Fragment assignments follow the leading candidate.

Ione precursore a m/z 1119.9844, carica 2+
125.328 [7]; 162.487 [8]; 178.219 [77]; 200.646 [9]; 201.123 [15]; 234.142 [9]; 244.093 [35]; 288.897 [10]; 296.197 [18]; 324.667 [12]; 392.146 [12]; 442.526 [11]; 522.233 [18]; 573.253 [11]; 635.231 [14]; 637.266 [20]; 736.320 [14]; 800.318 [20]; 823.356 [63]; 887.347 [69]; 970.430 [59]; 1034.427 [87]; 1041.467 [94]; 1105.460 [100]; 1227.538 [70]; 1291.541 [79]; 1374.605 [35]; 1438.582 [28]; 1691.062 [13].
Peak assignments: 522.233 y4 | 637.266 y5 | 800.318 y6 | 887.347 y7 | 1034.427 y8 | 1105.460 y9 | 1291.541 y10 | 1438.582 y11 | 201.123 b2 | 573.253 y5-CH4SO | 736.320 y6-CH4SO | 823.356 y7-CH4SO | 970.430 y8-CH4SO | 1041.467 y9-CH4SO | 1227.538 y10-CH4SO | 1374.605 y11-CH4SO | 296.197 b3-H2O | 244.093 int(DQ) | 392.146 int(DEF)
ID: LSIDQDEFWAFSYDEM(ox)AR, probability 0.99
Mods: oxidation on M16; Calculated monoisotopic mass: 2237.9576 Da; Intensity explained: 83%; Cleavages seen: 9 of 17; Measured neutral mass: 2237.954 Da; Order not fixed by the main ion series: L1-S2, I3-E7, E15-R18

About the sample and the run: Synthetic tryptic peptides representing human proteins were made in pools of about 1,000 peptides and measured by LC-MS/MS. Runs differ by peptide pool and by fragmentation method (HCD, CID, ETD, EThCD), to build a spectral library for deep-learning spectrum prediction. Sample conditions: run type: standard; material: synthetic tryptic peptide pool. Instrument: Orbitrap Fusion ETD; fragmentation: HCD. Source: synthetic peptides.